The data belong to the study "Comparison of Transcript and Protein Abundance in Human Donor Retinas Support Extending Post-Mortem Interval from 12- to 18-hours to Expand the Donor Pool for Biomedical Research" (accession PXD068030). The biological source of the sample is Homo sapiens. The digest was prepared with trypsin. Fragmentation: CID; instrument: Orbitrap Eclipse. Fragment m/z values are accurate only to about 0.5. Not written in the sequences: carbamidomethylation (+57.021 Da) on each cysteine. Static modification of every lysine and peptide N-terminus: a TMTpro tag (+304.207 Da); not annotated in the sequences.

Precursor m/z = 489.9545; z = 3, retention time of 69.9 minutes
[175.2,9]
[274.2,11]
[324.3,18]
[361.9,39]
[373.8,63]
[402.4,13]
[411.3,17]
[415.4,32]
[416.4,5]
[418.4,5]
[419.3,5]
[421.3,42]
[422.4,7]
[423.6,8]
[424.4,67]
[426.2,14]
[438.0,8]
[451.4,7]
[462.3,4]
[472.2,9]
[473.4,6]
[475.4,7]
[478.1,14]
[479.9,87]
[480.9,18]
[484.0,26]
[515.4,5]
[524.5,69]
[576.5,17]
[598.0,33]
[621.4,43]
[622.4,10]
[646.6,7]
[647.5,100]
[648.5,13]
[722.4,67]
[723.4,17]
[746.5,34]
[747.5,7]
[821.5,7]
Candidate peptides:
1) LSAAVTEAFVR (0.99)
Modifications: only the fixed ones | Elemental formula: C60[13C]7H111N15[15N]2O19 | Mass error: -0.1 ppm | Bonds covered: 8 of 10 | Observed mass: 1466.842 Da
Interpreted peaks:
y1+ 175.2
y2+ 274.2
y3+ 421.3
y5+ 621.4
y6+ 722.4
y6++ 361.9
y7+ 821.5
y7++ 411.3
b1+ 418.4
b3+ 576.5
b4++ 324.3
b5+ 746.5
b5++ 373.8
b6++ 424.4
b8++ 524.5
b9++ 598.0
y7-H2O++ 402.4
y8-H2O++ 438.0
b6-H2O++ 415.4
b7-H2O++ 479.9
b8-H2O++ 515.4
b4+ or b10++ 647.5
precursor-H2O+++ 484.0
y3+ M+1 422.4
y5+ M+1 622.4
y6+ M+1 723.4
b5+ M+1 747.5